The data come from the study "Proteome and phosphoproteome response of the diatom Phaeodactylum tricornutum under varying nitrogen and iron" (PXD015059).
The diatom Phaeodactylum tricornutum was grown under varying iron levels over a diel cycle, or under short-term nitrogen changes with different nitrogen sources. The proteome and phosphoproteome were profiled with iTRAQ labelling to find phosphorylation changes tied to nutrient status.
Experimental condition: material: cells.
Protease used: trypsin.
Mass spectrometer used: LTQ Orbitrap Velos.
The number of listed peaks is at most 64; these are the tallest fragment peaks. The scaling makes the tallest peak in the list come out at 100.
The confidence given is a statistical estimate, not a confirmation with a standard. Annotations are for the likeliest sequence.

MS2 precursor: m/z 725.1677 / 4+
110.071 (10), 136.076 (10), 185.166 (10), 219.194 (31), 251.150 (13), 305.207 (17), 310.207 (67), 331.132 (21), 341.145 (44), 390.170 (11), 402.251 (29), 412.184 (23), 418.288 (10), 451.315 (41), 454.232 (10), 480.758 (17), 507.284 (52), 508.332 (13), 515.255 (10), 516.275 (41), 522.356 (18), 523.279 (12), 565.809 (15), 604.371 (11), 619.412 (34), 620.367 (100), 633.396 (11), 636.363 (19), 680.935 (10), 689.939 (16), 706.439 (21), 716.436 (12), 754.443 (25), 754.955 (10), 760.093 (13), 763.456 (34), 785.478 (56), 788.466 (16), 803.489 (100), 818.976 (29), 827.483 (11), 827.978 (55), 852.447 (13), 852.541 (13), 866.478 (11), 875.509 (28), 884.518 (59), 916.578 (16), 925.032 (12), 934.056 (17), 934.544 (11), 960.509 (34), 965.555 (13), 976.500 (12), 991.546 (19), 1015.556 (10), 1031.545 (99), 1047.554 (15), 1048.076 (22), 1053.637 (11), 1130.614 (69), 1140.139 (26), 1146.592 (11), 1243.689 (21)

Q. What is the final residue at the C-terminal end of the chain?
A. Lysine, written K.

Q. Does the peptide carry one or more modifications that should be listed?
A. Yes, this peptide has an iTRAQ 8-plex tag on the N-terminus, oxidation on W1, oxidation on M11 and an iTRAQ 8-plex tag on K21.

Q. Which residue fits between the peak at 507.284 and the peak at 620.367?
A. Observed 113.083, residue mass 113.084, matched to leucine or isoleucine (L/I).

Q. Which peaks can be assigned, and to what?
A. y1 +K(itraq8) 451.315; y2 +A 522.356; y3 +P 619.412; y3^2+ 310.207; y4 +S 706.439; y5 +P 803.489; y5^2+ 402.251; y6 +L 916.578; y7 +H 1053.637; y9^2+ +VL 633.396; y10^2+ +I 689.939; y11^2+ +M(ox) 763.456; y12^2+ +E 827.978; y13^2+ +L 884.518; y14^2+ +V 934.056; y19^3+ 760.093; b1 +(itraq8)-W(ox) 507.284; b2 +L 620.367; b4 +PA 788.466; b6 +GD 960.509; b7 +A 1031.545; b8 +V 1130.614; b9 +L 1243.689; b15^2+ 991.546; b16^2+ +L 1048.076; b18^2+ +PS 1140.139; y5-18 785.478; y10-18^2+ 680.935; y11-18^2+ 754.443; y11-17^2+ 754.955; y12-18^2+ 818.976; y13-18^2+ 875.509; b5-18 827.483; int. LH 251.150; int. PAGD 341.145; int. LEM(ox) 390.170; int. PAGDA 412.184; immonium H 110.071

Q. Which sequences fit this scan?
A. (itraq8)-W(ox)LPAGDAVLEM(ox)IVLHLPSPAK(itraq8) (90%)

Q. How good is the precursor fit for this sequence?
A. The m/z calculates to 725.1659, so the error is +2.4 ppm.

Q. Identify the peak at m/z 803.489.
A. The ion at m/z 803.489 is y5, corresponding to the last 5 residues (PSPAK), charge 1+.